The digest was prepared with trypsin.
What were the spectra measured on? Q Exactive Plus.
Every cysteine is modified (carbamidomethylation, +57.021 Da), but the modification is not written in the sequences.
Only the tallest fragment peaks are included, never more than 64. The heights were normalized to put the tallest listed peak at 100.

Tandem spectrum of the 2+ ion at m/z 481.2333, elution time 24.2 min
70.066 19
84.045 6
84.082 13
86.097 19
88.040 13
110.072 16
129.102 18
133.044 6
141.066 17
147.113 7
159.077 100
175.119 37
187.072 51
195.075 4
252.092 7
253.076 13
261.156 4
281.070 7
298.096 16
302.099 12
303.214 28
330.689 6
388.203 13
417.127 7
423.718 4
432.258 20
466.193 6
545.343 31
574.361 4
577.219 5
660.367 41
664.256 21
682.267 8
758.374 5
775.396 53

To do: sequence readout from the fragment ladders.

At charge 2+, a precursor m/z of 481.2333 gives a neutral mass of 960.452 Da.

y series, reading in from the C-terminus, initial value water plus a proton (19.018):
y1 175.119: +156.101 = R
y2 303.214: +128.095 = K
y3 432.258: +129.044 = a mass that would fit E
y4 545.343: +113.085 = L/I
y5 660.367: +115.024 = D
y6 775.396: +115.029 = D
From: last y ion; to: whole peptide (MH+); difference: 186.06 = a gap (could be W, or A + D, or E + G, in either order)

b series, read from the N-terminus, starting from a proton (1.007):
b? 187.072: +186.065 = a gap (could be W, or A + D, or E + G, in either order)
b? 302.099: +115.027 = D
b? 417.127: +115.028 = D

So far the sequence reads (186.065 Da)DDL(129.044 Da)KR, with masses in place of the unread parts. Leu and Ile weigh the same, so both are written L.

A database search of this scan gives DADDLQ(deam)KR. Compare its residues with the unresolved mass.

The gap of 186.065 is DA, calculated 186.064.
The gap of 129.044 is Q(deam), calculated 129.043.
The peptide's calculated mass is 960.451 Da.

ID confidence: very high
Matched peaks: y(1) 175.119, y(2) 303.214, y(3) 432.258, y(4) 545.343, y(5) 660.367, y(5)^2 330.689, y(6) 775.396, y(6)^2 388.203, y(7)^2 423.718, b(2) 187.072, b(3) 302.099, b(4) 417.127, y(6)-NH3 758.374, a(1) 88.040, a(2) 159.077, K-NH3 immonium 84.082, L/I immonium 86.097